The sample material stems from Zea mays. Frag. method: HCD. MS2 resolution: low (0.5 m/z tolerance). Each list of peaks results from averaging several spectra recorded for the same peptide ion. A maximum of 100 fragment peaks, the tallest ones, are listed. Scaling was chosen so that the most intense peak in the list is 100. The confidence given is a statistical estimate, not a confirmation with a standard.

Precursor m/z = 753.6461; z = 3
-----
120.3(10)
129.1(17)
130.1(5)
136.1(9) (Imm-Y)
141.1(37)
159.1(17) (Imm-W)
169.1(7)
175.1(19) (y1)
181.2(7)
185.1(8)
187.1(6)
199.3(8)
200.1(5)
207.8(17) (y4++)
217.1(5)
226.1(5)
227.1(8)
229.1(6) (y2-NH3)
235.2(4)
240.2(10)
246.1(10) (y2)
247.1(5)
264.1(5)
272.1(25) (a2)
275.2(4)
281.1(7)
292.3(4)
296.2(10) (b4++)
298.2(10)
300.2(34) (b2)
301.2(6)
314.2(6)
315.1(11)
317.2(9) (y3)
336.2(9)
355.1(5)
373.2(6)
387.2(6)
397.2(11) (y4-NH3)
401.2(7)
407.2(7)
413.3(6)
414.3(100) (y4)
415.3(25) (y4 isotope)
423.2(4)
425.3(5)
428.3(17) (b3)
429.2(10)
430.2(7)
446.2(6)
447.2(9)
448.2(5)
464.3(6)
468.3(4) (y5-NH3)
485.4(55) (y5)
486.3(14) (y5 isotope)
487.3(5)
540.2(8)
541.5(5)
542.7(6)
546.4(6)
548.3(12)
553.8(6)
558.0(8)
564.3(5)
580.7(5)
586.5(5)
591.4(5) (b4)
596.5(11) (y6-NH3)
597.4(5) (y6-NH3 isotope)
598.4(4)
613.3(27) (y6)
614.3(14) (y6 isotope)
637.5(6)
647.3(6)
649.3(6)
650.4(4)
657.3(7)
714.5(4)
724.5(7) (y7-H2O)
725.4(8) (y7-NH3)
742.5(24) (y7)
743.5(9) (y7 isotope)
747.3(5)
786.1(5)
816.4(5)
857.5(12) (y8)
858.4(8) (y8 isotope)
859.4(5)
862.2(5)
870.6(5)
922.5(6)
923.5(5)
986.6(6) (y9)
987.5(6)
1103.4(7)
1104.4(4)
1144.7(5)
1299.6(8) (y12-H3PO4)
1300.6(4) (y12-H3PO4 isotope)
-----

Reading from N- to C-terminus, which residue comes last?
R (arginine).

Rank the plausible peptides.
IWQYGDVES[Phospho]DEDEQAPAAR
Estimated confidence: highly likely
Other candidates: n/a

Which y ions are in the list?
y1, y2, y3, y4, y5, y6, y7, y8 and y9.